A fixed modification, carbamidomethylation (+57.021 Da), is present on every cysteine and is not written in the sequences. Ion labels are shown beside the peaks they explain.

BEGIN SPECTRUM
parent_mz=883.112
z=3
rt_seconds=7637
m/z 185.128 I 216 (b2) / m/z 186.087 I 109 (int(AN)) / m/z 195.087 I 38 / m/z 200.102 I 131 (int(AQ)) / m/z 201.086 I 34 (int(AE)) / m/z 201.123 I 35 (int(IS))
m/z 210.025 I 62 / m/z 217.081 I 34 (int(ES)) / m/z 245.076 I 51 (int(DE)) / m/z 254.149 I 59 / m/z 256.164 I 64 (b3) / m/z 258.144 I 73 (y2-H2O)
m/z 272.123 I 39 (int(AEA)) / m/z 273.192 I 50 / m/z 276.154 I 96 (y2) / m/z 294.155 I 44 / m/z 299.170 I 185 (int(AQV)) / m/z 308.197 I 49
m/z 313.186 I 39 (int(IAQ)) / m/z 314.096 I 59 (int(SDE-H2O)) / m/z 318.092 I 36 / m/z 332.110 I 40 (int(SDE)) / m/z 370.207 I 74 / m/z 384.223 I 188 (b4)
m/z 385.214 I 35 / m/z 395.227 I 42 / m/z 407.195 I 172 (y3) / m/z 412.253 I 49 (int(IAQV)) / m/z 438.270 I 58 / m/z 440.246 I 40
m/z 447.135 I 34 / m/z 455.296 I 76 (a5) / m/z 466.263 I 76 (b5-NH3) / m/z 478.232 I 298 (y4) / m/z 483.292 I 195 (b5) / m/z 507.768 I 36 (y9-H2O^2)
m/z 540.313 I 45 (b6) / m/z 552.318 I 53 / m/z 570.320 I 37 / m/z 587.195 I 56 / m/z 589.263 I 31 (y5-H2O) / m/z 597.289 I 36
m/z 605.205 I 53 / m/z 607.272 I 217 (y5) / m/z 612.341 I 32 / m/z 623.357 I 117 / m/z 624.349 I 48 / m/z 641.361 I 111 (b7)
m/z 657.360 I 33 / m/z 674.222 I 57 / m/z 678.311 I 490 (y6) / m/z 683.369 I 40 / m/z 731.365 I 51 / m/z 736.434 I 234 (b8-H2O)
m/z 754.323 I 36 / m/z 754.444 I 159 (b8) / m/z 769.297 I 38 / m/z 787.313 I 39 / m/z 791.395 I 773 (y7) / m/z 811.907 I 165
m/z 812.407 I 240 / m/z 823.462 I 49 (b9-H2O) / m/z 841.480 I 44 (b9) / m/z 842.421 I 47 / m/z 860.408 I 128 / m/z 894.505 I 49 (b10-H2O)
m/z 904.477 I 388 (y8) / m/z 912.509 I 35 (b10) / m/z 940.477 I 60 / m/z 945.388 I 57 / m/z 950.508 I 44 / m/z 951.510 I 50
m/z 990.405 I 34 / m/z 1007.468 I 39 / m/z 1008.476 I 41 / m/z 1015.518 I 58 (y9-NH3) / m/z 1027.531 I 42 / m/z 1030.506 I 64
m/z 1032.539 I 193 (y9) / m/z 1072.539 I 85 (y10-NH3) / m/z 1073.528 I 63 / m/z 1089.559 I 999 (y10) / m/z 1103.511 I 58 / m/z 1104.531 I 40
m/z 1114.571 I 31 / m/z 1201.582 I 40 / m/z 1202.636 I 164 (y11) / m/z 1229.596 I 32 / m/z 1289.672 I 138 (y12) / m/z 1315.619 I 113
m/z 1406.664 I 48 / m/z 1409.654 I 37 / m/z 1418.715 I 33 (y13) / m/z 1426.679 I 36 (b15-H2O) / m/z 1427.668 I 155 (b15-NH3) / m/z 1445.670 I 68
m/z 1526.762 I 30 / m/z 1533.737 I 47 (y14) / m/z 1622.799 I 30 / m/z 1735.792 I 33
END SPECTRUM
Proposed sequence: AIAQVGTISANSDESIGQIIAEAMEK selected as M+1
ID confidence: 90%
Modifications: none
Formula: C111H188N30O42S
Theoretical neutral mass: 2645.3218 Da
Matched intensity: 70%
Residues the ladder does not order: A1-I2, N11-S12, E25-K26

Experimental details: The sample was obtained from Pseudomonas aeruginosa PAO1. Conditions of this sample: strain: PAO1; material: cell lysate; medium: iron-starvation medium. Protein digestion was performed with trypsin. Source instrument: Q Exactive.